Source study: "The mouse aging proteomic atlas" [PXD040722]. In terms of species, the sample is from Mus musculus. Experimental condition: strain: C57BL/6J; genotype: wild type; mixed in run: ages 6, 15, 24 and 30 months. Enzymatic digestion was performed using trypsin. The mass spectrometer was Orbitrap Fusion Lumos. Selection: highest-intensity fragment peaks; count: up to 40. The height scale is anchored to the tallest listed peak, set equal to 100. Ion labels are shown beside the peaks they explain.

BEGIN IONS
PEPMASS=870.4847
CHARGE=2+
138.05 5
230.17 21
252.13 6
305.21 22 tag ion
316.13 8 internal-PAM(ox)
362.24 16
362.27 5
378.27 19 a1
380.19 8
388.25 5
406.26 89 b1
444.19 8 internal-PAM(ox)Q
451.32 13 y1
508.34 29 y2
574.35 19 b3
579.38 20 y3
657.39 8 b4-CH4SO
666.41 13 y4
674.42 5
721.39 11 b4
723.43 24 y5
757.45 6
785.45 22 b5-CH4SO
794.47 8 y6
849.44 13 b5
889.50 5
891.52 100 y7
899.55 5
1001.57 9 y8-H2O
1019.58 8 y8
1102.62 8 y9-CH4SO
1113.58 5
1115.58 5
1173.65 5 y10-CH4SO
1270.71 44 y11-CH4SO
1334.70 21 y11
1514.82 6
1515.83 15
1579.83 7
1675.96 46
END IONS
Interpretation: (tmtpro)-TPAM(ox)QPAGSAGK(tmtpro)
Reliability: almost certain, 99%
Precursor error: +0.9 ppm; Matched intensity: 75%; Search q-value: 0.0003; Protein's organism: Mus musculus